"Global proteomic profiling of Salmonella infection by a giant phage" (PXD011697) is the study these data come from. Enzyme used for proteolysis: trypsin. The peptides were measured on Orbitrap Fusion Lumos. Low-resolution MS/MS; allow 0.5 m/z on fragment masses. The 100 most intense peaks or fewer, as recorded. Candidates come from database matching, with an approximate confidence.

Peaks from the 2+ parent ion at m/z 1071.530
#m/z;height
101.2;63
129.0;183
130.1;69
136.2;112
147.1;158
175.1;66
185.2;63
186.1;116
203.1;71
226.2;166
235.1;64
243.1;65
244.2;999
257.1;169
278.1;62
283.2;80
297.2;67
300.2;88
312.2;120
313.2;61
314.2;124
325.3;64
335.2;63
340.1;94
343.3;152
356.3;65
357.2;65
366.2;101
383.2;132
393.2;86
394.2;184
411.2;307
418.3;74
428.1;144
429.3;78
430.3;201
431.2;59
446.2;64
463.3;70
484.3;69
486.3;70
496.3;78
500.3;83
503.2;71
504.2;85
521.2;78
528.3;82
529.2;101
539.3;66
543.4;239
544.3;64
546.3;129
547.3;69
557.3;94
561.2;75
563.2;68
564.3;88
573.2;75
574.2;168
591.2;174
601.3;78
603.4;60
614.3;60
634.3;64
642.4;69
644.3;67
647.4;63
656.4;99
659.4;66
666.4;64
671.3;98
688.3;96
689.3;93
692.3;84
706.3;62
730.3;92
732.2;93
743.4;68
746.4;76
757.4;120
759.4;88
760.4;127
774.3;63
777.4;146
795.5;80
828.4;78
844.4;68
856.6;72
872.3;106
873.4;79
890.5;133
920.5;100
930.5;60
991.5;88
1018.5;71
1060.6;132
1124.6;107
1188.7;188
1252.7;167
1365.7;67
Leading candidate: AGQGNYDALGAGM(ox)YTLLSVPK, firm, 99%
Molecular formula: C94H148N24O31S
Share of listed intensity explained: 50%
Bond coverage: 17 of 20
Neutral mass: 2141.045 Da
Peak labels:
101.2 a(2)
129.0 b(2)
136.2 Imm-Y
147.1 y(1)
226.2 y(2)-H2O
244.2 y(2)
257.1 b(3)
297.2 b(4)-NH3
314.2 b(4)
325.3 y(3)-H2O
343.3 y(3)
411.2 b(5)-NH3
428.1 b(5)
430.3 y(4)
431.2 y(4) iso1
543.4 y(5)
544.3 y(5) iso1
563.2 a(6)
573.2 b(6)-H2O
574.2 b(6)-NH3
591.2 b(6)
656.4 y(6)
688.3 b(7)-H2O
706.3 b(7)
757.4 y(7)
759.4 b(8)-H2O
760.4 b(8)-NH3
777.4 b(8)
872.3 b(9)-H2O
890.5 b(9)
920.5 y(8)
930.5 b(10)-NH3
1018.5 b(11)
1124.6 y(10)
1252.7 y(12)
1365.7 y(13)